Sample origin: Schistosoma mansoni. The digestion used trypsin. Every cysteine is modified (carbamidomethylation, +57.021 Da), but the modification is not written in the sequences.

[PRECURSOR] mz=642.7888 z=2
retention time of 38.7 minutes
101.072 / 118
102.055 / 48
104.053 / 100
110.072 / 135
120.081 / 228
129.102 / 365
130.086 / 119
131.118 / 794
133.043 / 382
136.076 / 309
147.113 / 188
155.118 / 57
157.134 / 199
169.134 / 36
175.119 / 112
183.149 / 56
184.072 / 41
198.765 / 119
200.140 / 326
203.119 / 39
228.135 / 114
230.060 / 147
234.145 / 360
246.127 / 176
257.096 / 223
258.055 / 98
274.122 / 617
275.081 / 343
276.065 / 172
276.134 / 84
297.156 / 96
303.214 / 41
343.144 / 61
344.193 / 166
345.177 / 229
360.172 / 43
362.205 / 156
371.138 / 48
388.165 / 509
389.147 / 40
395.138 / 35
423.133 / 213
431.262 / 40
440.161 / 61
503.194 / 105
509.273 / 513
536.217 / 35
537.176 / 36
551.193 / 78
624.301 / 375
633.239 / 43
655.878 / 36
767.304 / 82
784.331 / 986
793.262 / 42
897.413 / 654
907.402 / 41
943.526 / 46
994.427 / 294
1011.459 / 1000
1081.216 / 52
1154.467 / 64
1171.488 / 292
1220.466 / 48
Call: ICNLCDFQSK (prob. 0.99)
Modifications: only the fixed ones
Molecular formula: C53H85N15O18S2
Calculated monoisotopic mass: 1283.5638 Da
Share of listed intensity explained: 75%
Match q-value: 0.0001
Observed mass: 1283.563 Da
Interpreted peaks: 1011.459 is y8 | 784.331 is y6 | 897.413 is y7 | 274.122 is b2 | 509.273 is y4 | 388.165 is b3 | 133.043 is Imm-C(cam) | 624.301 is y5 | 129.102 is y1-H2O | 234.145 is y2 | 275.081 is internal-CN | 200.140 is internal-NL-CO | 994.427 is y8-NH3 | 1171.488 is y9 | 345.177 is y3-NH3 | 120.081 is Imm-F | 423.133 is internal-CDF | 147.113 is y1 | 246.127 is a2 | 276.065 is internal-CD | 344.193 is y3-H2O | 362.205 is y3 | 130.086 is y1-NH3 | 101.072 is Imm-Q | 228.135 is internal-NL | 503.194 is internal-NLCD | 276.134 is internal-FQ | 767.304 is y6-NH3 | 551.193 is internal-CDFQ | 1154.467 is y9-NH3 | 371.138 is b3-NH3 | 360.172 is a3 | 389.147 is internal-LCD | 536.217 is internal-LCDF